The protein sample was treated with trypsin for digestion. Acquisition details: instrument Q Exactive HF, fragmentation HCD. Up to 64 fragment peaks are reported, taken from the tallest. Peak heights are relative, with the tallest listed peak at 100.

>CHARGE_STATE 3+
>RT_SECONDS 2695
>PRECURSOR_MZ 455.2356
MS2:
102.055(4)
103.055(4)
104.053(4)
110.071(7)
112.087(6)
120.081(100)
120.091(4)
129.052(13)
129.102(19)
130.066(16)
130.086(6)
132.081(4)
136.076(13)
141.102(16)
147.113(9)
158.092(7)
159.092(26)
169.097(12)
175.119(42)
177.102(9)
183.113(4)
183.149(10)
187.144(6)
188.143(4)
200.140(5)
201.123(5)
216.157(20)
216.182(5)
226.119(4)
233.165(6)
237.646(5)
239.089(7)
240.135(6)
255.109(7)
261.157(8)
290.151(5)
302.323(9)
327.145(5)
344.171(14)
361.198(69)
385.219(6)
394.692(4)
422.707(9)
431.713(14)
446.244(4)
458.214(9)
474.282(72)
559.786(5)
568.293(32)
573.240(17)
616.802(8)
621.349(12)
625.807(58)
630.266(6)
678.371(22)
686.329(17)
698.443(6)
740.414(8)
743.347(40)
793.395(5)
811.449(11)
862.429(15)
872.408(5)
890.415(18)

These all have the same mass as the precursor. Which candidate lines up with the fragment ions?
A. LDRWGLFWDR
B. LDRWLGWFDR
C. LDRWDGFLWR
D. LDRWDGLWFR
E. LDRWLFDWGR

It is C, LDRWDGFLWR. How many b and y ions does each candidate match? 6 for A, 6 for B, 13 for C, 9 for D and 5 for E.

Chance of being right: 99%
Fragment matches: 112.087 -> imm(R-NH3), 120.081 -> imm(F), 158.092 -> y1-NH3, 159.092 -> imm(W), 175.119 -> y1, 201.123 -> a2, 237.646 -> y3++, 344.171 -> y2-NH3, 361.198 -> y2, 385.219 -> b3, 458.214 -> internal DRW, 474.282 -> y3, 559.786 -> y8-NH3++, 568.293 -> y8++, 573.240 -> internal DRWD, 616.802 -> y9-H2O++, 621.349 -> y4, 625.807 -> y9++, 678.371 -> y5, 686.329 -> b5, 743.347 -> b6, 793.395 -> y6, 872.408 -> b7-H2O, 890.415 -> b7